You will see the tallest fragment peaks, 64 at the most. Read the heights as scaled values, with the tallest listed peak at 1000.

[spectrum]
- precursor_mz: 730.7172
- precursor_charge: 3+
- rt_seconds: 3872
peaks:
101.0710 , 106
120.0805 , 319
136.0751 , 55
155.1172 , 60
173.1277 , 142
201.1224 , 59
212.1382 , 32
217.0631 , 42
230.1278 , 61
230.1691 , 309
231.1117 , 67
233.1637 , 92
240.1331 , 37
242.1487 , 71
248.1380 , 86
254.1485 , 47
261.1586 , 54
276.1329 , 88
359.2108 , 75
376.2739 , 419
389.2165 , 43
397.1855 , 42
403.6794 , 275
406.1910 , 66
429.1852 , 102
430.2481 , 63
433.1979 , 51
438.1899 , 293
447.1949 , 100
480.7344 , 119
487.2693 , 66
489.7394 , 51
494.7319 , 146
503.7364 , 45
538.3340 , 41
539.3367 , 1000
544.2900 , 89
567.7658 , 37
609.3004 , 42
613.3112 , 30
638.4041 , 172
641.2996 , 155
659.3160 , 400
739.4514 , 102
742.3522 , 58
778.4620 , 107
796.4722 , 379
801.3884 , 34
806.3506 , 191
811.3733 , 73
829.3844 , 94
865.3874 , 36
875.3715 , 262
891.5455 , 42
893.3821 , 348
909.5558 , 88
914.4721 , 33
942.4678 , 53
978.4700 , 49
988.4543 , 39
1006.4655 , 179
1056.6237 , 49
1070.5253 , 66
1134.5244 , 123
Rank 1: (+229.16)-EAGGN(+0.98)M(+15.99)SIQFLGTVYK(+229.16)
ID confidence: firm, 99%
Molecular formula: C92[13C]8H158N20[15N]2O30S
Precursor mass error: -6.7 ppm
Cleavages seen: 15 of 15
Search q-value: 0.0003
From protein: Propionyl-CoA carboxylase alpha chain, mitochondrial (Pcca, Q91ZA3)
Position in protein: 616-631
Organism: Mus musculus
Measured neutral mass: 2189.130 Da
Order taken from the database: none
Annotated peaks:
101.0710,imm(Q)
120.0805,imm(F)
136.0751,imm(Y)
173.1277,SI-CO internal
201.1224,SI internal
230.1691,intact tag
233.1637,FL-CO internal
242.1487,IQ internal
248.1380,QF-CO internal
261.1586,FL internal
276.1329,QF internal
359.2108,b1
376.2739,y1
389.2165,IQF internal
430.2481,b2
487.2693,b3
539.3367,y2
544.2900,b4
638.4041,y3
641.2996,b5-H2O
659.3160,b5
739.4514,y4
742.3522,b6-CH4SO
778.4620,y5-H2O
796.4722,y5
806.3506,b6
829.3844,b7-CH4SO
865.3874,a7
875.3715,b7-H2O
891.5455,y6-H2O
893.3821,b7
909.5558,y6
942.4678,b8-CH4SO
978.4700,a8
988.4543,b8-H2O
1006.4655,b8
1056.6237,y7
1070.5253,b9-CH4SO
1134.5244,b9

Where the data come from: The sample was taken from Mus musculus. Conditions of this sample: material: CD4+ T cell blasts; extract: streptavidin affinity purification; mixed: p110δ-AviTag vs control pull-down, unstimulated vs TCR-stimulated. Proteolytic enzyme: trypsin. MS/MS on Q Exactive Plus, fragmentation by HCD.